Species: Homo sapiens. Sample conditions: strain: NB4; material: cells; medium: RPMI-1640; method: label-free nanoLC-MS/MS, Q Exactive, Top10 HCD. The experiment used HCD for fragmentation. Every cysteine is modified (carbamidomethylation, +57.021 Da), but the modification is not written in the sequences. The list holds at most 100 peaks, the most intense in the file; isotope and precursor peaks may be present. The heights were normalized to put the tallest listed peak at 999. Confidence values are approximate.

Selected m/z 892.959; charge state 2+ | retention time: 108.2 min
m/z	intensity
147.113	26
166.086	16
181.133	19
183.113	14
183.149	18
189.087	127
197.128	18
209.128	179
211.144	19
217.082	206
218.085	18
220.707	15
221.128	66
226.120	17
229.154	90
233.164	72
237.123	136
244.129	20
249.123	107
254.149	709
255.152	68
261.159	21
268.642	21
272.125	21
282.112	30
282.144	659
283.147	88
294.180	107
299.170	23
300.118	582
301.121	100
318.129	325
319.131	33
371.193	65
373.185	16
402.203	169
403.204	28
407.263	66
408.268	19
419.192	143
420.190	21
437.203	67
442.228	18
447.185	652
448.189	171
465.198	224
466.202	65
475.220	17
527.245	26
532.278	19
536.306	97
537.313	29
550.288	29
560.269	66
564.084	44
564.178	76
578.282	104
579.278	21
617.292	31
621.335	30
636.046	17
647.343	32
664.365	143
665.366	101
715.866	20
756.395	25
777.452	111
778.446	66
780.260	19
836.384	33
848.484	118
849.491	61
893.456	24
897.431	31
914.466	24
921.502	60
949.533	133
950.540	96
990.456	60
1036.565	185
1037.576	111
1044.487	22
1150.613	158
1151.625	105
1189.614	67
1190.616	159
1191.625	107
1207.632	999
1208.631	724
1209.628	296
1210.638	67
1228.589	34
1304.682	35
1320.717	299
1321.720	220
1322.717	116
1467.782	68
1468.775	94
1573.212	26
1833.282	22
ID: [+42.0106]-SSTFIGNSTAIQELFK [99%]
Formula: C80H125N19O27 | Theoretical neutral mass: 1783.8992 Da | Matched intensity: 72% | From protein: Tubulin beta-3 chain (TUBB3, Q13509) | Position in protein: 364-379 | Measured neutral mass: 1783.903 Da | Residues whose order the peaks leave open: S1-S2
Ion assignments:
* 1207.632 = y11
* 1208.631 = y11 M+1
* 447.185 = b4-H2O
* 300.118 = b3-H2O
* 318.129 = b3
* 1320.717 = y12
* 1209.628 = y11 M+2
* 465.198 = b4
* 1321.720 = y12 M+1
* 217.082 = b2
* 1036.565 = y9
* 448.189 = b4-H2O M+1
* 1190.616 = y11-NH3
* 1150.613 = y10
* 664.365 = y5
* 949.533 = y8
* 189.087 = a2
* 848.484 = y7
* 1322.717 = y12 M+2
* 1037.576 = y9 M+1
* 777.452 = y6
* 294.180 = y2
* 249.123 = int(TF)
* 1191.625 = y11-NH3 M+1
* 1151.625 = y10 M+1
* 578.282 = b5
* 665.366 = y5 M+1
* 301.121 = b3-H2O M+1
* 536.306 = y4
* 950.540 = y8 M+1
* 1468.775 = y13 M+1
* 233.164 = int(FI-CO)
* 1467.782 = y13
* 1210.638 = y11 M+3
* 1189.614 = y11-H2O
* 437.203 = a4
* 221.128 = int(TF-CO)
* 560.269 = b5-H2O
* 407.263 = y3
* 466.202 = b4 M+1
* 371.193 = int(IQE)
* 849.491 = y7 M+1
* 990.456 = b10-H2O
* 319.131 = b3 M+1
* 836.384 = b8
* 647.343 = y5-NH3
* 617.292 = b6-H2O
* 537.313 = y4 M+1
* 550.288 = a5
* 147.113 = y1
* 261.159 = int(FI)
* 408.268 = y3 M+1
* 442.228 = int(AIQE)
* 218.085 = b2 M+1